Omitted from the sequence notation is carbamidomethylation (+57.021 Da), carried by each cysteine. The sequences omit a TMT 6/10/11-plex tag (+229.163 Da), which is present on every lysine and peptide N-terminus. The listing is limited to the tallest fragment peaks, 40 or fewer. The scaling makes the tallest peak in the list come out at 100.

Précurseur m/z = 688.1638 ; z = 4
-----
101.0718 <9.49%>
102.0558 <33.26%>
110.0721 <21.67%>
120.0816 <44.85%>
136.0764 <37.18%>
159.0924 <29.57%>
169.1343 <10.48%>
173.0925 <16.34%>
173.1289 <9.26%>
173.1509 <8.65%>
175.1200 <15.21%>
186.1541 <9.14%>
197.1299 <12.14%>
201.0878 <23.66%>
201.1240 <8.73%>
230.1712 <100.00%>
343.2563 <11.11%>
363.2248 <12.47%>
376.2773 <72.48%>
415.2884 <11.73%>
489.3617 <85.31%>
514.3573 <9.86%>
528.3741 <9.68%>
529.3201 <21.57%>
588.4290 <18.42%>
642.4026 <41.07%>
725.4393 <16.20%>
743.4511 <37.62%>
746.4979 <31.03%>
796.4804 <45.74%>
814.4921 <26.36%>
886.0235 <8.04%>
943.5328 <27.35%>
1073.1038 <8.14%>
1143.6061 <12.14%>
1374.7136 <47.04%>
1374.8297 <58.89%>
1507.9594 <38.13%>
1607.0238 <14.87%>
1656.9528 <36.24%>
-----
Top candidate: IEGITAEAEVGKIYAGTVLK (confidence 0.99)
Modified residues: only the fixed ones
Elemental formula: C117[13C]12H216N25[15N]3O36
Calculated monoisotopic mass: 2748.6246 Da
Share of listed intensity explained: 74%
Bonds covered: 13 of 19
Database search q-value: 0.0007
Source protein: Polyribonucleotide nucleotidyltransferase (pnp, Q0KCT4)
Taxon: Cupriavidus necator
Precursor neutral mass: 2748.626 Da
Fragment ions:
immonium E: 102.0558
immonium Y: 136.0764
internal-TA: 173.0925
internal-TV-CO: 173.1289
internal-AE: 201.0878
internal-TV: 201.1240
whole tag: 230.1712
b1: 343.2563
y1: 376.2773
internal-GK: 415.2884
y2: 489.3617
internal-VGK: 514.3573
internal-GKI: 528.3741
b3: 529.3201
y3: 588.4290
b4: 642.4026
b5-H2O: 725.4393
b5: 743.4511
y5: 746.4979
b6-H2O: 796.4804
b6: 814.4921
b7: 943.5328
b17-NH3++: 1073.1038
b9: 1143.6061
y10: 1507.9594
y11: 1607.0238
b12: 1656.9528

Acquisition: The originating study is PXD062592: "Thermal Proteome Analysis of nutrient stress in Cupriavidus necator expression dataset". Sample origin: Cupriavidus necator H16. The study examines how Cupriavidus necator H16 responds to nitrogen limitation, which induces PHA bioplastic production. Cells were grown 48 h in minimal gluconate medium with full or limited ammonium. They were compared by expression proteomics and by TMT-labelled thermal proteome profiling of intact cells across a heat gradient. Experimental condition: strain: H16; material: cells. Digestion protease: trypsin. These spectra were measured on Q Exactive. Fragment peaks have been charge-reduced to 1+ wherever their charge could be determined.